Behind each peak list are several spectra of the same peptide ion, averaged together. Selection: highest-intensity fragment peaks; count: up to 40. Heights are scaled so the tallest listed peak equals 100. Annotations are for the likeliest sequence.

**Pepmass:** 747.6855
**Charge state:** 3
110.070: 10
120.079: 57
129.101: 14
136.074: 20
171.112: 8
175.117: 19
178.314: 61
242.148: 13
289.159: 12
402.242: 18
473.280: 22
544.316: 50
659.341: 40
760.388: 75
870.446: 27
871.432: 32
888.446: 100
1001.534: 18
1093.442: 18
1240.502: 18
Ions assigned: 120.079 immonium F; 136.074 immonium Y; 171.112 internal-GL; 175.117 y1; 242.148 internal-IQ; 289.159 y2; 402.242 y3; 473.280 y4; 544.316 y5; 659.341 y6; 760.388 y7; 888.446 y8; 1001.534 y9; 1093.442 b10; 1240.502 b11
Top hit: SGLNAEN(deam)YENFIQTDAAINR
Probability correct: 35%
Could also be: SGLN(deam)AENYENFIQTDAAINR [35%]; SGLNAENYEN(deam)FIQTDAAINR [30%]
Too few site-determining ions to place the modification firmly.
Protein match: Periplasmic serine endoprotease DegP (degP, P0C0V0)
Location: 214-233

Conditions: The sample derives from Escherichia coli. Fragmented by HCD.